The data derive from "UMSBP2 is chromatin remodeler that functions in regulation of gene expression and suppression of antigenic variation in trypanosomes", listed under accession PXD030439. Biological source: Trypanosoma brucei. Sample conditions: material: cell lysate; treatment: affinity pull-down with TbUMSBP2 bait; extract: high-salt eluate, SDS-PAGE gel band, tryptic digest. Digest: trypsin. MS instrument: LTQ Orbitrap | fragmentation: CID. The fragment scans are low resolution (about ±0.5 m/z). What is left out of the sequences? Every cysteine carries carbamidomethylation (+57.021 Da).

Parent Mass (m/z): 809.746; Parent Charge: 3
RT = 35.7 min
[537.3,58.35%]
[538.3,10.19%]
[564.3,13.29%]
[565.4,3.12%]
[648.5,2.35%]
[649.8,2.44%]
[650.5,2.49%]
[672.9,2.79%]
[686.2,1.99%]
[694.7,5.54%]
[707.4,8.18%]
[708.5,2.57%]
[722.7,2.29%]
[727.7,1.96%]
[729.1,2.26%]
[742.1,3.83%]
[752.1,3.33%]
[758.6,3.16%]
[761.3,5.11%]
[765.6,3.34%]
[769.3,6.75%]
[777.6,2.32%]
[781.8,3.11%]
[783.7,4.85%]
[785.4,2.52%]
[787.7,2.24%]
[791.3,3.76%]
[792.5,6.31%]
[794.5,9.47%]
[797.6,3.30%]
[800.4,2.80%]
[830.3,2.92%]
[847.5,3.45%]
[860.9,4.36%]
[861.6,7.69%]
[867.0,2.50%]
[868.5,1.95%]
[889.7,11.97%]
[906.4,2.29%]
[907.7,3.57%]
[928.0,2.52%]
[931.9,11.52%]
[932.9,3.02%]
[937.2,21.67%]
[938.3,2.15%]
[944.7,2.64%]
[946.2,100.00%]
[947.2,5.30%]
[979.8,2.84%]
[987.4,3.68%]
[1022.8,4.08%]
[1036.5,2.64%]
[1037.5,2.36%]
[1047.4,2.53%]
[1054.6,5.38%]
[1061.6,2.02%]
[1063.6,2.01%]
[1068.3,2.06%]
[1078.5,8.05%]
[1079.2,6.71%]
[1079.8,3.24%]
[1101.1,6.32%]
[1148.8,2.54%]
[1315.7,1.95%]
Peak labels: 537.3 y5+; 538.3 y5+ iso1; 564.3 y16+++; 707.4 y7+; 708.5 y7+ iso1; 794.5 y8+; 860.9 b15++; 889.7 b16++; 907.7 y9+; 937.2 b17-H2O++; 946.2 b17++; 987.4 b8+; 1078.5 b20++
Best match: TMTKDCHLLGTFDLSGIPPAPR
Match probability: 90%
Elemental formula: C106H171N29O32S2 | Theoretical neutral mass: 2426.2086 Da | Explained intensity: 59% | Bond coverage: 8 of 21 | Observed mass: 2426.216 Da